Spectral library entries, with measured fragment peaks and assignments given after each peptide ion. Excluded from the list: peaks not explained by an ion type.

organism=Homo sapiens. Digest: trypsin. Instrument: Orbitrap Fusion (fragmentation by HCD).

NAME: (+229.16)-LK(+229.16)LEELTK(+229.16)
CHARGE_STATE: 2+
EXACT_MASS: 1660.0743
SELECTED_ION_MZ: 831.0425
idx	peak_mz	INTENSITY	annotation
1	1318.836	167	y(7)
2	1285.814	158	b(7)
3	1184.760	176	b(6)
4	1071.684	245	b(5)
5	961.577	214	y(6)
6	942.636	217	b(4)
7	848.494	153	y(5)
8	822.040	190	prec-H2O++
9	813.597	137	b(3)
10	719.451	224	y(4)
11	700.514	215	b(2)
12	659.922	150	y(7)++
13	590.408	184	y(3)
14	477.323	120	y(2)
15	376.276	409	y(1)
16	343.255	130	b(1)
17	230.170	1000	intact tag
$$$$
Probability correct: 0.99